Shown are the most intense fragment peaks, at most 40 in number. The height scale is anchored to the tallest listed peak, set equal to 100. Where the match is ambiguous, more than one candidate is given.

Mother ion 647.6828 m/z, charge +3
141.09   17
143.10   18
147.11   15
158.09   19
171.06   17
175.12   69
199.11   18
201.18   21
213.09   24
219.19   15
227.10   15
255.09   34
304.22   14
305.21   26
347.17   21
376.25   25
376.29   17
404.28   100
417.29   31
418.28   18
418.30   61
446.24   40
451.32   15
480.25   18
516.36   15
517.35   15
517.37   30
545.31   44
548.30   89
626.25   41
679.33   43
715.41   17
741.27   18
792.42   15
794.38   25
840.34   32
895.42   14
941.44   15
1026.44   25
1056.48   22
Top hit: [iTRAQ8plex]-LVPTGLDFGQEGFTR
Estimated confidence: high, 99%
Molecular formula: C81[13C]7H137N22[15N]O26; Mass error: -2.3 ppm; Bonds covered: 7 of 14; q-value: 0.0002; Protein's organism: Mus musculus; Precursor neutral mass: 1940.027 Da; Residues the ladder does not order: P3-L6, G9-E11, G12-T14
Explained peaks:
158.09,y1-NH3
175.12,y1
305.21,intact tag
418.30,b1
480.25,y4
517.37,b2
794.38,y7
941.44,y8
1056.48,y9

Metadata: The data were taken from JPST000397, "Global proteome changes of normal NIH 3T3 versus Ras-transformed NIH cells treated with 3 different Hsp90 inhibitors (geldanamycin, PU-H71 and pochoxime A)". This sample is of Mus musculus origin. Conditions of this sample: material: cultured fibroblast cells; time: 24 h treatment; medium: DMEM with 10% fetal bovine serum; mixed in run: normal NIH-3T3 and Ras-transformed NIH-3T3 cells treated with vehicle (DMSO), geldanamycin, PU-H71 or pochoxime A. Peptides were produced with trypsin as the protease. Instrument used: TripleTOF 5600.